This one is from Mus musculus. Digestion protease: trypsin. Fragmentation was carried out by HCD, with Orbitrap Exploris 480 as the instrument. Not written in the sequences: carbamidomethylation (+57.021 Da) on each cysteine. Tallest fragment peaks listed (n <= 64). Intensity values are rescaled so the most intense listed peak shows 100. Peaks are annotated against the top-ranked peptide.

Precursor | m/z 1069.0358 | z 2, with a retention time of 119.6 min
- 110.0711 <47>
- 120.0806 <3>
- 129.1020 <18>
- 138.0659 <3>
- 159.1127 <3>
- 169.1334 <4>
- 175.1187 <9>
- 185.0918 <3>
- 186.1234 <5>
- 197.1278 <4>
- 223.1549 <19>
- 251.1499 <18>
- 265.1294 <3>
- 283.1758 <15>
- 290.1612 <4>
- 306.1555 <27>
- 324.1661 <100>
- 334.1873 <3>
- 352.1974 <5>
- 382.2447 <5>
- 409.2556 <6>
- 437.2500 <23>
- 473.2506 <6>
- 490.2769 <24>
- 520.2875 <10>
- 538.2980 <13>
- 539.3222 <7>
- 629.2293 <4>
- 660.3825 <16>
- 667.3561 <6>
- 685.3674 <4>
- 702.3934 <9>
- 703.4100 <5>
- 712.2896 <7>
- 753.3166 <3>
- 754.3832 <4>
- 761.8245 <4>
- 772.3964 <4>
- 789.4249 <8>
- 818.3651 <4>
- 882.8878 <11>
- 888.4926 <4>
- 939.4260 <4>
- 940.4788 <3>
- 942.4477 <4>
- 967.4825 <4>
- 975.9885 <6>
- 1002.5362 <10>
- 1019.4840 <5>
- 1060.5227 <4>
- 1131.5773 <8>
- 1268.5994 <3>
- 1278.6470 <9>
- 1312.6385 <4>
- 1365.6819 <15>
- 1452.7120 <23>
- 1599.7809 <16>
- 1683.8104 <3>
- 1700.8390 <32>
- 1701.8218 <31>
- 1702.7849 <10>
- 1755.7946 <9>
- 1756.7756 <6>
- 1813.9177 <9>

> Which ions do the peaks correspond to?
175.12  y1
490.28  y4
660.38  y6
789.42  y7
888.49  y8
1002.54  y9
1131.58  y10
1278.65  y11
1365.68  y12
1452.71  y13
1599.78  y14
1700.84  y15
1813.92  y16
975.99  y17++
324.17  b3
437.25  b4
538.30  b5
685.37  b6
772.40  b7
473.25  y4-NH3
1683.81  y15-NH3
967.48  y17-NH3++
306.16  b3-H2O
520.29  b5-H2O
667.36  b6-H2O
754.38  b7-H2O
159.11  a2
409.26  a4
1060.52  parent-NH3++
223.15  internal HI-CO
251.15  internal HI
334.19  internal HIT-H2O
352.20  internal HIT
110.07  imm(H)
120.08  imm(F)

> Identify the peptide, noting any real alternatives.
{"SVHITFSSFENVEGLPAFR": 0.99}

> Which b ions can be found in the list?
b3, b4, b5, b6 and b7.

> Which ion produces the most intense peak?
The peak at m/z 324.1661 is assigned to b3, which represents the first 3 residues (SVH), charge 1+.

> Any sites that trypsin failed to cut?
None.